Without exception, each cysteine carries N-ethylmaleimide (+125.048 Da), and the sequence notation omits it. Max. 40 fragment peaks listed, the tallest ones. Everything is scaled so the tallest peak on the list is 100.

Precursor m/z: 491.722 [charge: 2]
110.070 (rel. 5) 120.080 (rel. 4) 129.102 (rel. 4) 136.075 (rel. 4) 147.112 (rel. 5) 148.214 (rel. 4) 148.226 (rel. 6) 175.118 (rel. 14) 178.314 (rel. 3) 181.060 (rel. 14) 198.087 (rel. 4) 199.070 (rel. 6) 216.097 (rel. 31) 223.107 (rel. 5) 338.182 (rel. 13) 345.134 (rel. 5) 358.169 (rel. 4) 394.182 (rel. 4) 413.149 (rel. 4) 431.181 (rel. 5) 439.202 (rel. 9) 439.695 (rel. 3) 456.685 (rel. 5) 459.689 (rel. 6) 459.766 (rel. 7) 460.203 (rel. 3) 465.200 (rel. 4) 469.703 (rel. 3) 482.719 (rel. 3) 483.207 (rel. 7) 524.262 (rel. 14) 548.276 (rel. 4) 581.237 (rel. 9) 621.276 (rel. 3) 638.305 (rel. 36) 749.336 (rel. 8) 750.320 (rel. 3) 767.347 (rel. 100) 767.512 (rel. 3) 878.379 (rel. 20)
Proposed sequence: SQENWYR
Match probability: 0.99
Alternative assignments: none close
PTMs: none; Share of listed intensity explained: 71%; Bonds covered: 5 of 6; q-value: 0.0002; Order not fixed by the main ion series: S1-Q2
Peak labels: {"y_1": 175.118, "y_2": 338.182, "y_3": 524.262, "y_4": 638.305, "y_5": 767.347, "b_2": 216.097, "b_3": 345.134, "y_4-NH3": 621.276, "y_5-H2O": 749.336, "y_5-NH3": 750.320, "y_6-NH3": 878.379, "y_6-H2O++": 439.202, "y_6-NH3++": 439.695, "b_2-H2O": 198.087, "b_2-NH3": 199.070, "precursor-H2O++": 482.719, "precursor-NH3++": 483.207, "imm Y": 136.075}

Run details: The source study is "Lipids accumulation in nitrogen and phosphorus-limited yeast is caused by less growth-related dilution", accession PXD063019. Species listed for the study: Yarrowia lipolytica and Rhodotorula toruloides. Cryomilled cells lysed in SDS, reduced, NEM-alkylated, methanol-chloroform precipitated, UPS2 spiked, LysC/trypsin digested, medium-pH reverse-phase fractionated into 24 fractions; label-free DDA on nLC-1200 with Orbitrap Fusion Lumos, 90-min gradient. Conditions of this sample: strain: IFO0880; material: cells; method: label-free data-dependent acquisition, Orbitrap Fusion Lumos. The protease here was trypsin. The fragmentation method was HCD.